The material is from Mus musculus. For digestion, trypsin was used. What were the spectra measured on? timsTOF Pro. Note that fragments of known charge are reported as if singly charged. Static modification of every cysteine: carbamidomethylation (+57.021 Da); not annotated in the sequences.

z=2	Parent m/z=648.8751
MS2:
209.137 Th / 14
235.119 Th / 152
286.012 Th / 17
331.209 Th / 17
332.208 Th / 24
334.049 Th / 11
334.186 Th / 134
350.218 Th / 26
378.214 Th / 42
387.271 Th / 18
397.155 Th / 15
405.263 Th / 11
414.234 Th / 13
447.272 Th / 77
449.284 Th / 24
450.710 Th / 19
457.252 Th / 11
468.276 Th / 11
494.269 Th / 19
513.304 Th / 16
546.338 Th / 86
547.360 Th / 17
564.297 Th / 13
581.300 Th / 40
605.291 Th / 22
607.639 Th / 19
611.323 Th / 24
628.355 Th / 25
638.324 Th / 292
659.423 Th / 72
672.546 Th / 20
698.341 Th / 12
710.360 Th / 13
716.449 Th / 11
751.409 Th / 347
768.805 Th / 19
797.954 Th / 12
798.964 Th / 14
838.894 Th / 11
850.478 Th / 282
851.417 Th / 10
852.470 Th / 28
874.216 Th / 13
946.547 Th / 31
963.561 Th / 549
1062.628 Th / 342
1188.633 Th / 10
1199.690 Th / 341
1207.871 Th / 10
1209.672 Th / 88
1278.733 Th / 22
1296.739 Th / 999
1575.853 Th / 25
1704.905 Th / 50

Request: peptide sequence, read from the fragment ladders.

The neutral mass calculated from the precursor m/z 648.8751 and charge 2+ is 1295.736 Da.

y series (read from the C-terminus; start 19.018, water plus a proton):
y? 494.269: +475.251 = residues left unassigned
y? 581.300: +87.031 = S
y? 638.324: +57.024 = G
y? 751.409: +113.085 = L/I
y? 850.478: +99.069 = V
y? 963.561: +113.083 = L/I
y? 1062.628: +99.067 = V
y? 1199.690: +137.062 = H
MH+ - last y ion: 97.05 = P

b-ion ladder, read starting at the N-terminus, from a single proton (1.007):
b2 235.119: +234.112 = a mass that would fit A + Y, or F + S, or H + P
b3 334.186: +99.067 = V
b4 447.272: +113.086 = L/I
b5 546.338: +99.066 = V
b6 659.423: +113.085 = L/I
b7 716.449: +57.026 = G

Putting the steps together: PHVLVLGS<475.251>. This is not a full sequence. Leu and Ile weigh the same, so both are written L.

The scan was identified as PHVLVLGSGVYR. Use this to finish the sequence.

GVYR accounts for the 475.251 gap (calc. 475.254).
Calculated mass 1295.735 Da; observed 1295.736 Da.

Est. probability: 99%
Peak assignments: [(494.27, "y4"), (581.30, "y5 +S"), (638.32, "y6 +G"), (751.41, "y7 +L"), (850.48, "y8 +V"), (963.56, "y9 +L"), (1062.63, "y10 +V"), (1199.69, "y11 +H"), (235.12, "b2 +PH"), (334.19, "b3 +V"), (447.27, "b4 +L"), (546.34, "b5 +V"), (659.42, "b6 +L"), (716.45, "b7 +G"), (1296.74, "precursor"), (350.22, "internal HVL"), (449.28, "internal HVLV")]